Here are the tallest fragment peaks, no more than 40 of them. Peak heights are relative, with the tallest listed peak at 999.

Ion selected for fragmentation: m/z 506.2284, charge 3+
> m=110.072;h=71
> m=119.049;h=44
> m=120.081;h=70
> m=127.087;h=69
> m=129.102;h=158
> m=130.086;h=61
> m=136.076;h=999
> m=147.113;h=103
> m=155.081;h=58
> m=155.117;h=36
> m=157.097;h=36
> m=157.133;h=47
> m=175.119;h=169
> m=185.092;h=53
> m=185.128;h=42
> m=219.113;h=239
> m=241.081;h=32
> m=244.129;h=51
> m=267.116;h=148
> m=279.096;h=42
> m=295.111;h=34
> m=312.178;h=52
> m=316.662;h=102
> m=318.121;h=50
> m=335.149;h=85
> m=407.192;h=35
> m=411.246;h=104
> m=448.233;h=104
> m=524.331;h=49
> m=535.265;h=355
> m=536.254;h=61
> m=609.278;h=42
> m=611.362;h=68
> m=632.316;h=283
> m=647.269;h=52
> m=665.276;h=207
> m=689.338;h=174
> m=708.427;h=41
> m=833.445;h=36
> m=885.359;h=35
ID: KDYEEYGPSIC[+57.0215]R
Certainty: 0.99
Modified residues: carbamidomethylation on C11; Mass error: -2.0 ppm; Share of listed intensity explained: 66%; Organism: Mus musculus; Measured neutral mass: 1515.663 Da
Peak labels: 127.09 [internal GP-CO] | 136.08 [immonium Y] | 155.08 [internal GP] | 157.10 [internal PS-CO] | 175.12 [y1] | 185.09 [internal PS] | 244.13 [b2] | 279.10 [internal DY] | 316.66 [y5++] | 318.12 [y2-NH3] | 335.15 [y2] | 407.19 [b3] | 448.23 [y3] | 535.27 [y4] | 632.32 [y5] | 647.27 [b5-H2O] | 665.28 [b5] | 689.34 [y6] | 885.36 [b7]

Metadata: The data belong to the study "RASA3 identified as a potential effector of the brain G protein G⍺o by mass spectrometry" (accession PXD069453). The origin of the sample is Mus musculus. Proteins were subjected to digestion with trypsin. Data were collected on Q Exactive Plus.